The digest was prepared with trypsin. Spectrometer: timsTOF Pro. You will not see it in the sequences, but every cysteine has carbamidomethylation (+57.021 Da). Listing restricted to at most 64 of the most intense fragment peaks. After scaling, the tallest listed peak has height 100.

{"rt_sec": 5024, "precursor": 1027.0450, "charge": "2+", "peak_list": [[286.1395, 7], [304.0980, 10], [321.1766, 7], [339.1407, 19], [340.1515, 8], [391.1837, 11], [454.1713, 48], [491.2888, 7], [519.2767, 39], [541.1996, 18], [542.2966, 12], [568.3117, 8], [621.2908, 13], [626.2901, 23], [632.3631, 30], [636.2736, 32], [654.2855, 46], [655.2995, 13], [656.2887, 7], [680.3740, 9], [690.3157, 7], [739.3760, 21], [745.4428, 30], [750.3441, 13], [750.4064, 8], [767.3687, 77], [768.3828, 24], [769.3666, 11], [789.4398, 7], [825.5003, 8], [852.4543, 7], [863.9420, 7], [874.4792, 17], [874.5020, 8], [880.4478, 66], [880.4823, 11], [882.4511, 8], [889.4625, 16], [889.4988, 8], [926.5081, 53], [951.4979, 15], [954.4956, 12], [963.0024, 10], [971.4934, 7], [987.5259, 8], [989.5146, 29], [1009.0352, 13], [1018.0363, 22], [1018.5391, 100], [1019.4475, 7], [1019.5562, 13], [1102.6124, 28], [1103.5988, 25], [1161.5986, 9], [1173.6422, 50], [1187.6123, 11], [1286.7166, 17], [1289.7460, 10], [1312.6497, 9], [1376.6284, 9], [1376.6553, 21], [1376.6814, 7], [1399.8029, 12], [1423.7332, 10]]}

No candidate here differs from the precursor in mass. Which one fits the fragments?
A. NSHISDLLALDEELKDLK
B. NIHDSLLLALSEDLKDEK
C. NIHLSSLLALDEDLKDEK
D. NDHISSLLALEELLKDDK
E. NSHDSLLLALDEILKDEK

It's E: NSHDSLLLALDEILKDEK.

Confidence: 99%
Matched peaks: 339.14 is b3, 391.18 is y3, 454.17 is b4, 519.28 is y4, 541.20 is b5, 626.29 is a6, 632.36 is y5, 636.27 is b6-H2O, 654.29 is b6, 739.38 is a7, 745.44 is y6, 750.34 is b7-NH3, 767.37 is b7, 852.45 is a8, 874.48 is y7, 880.45 is b8, 889.46 is b16²⁺, 926.51 is y16²⁺, 951.50 is b9, 971.49 is y8-H2O, 989.51 is y8, 1018.04 is parent-H2O²⁺, 1018.54 is parent-NH3²⁺, 1102.61 is y9, 1161.60 is b11-H2O, 1173.64 is y10, 1286.72 is y11, 1399.80 is y12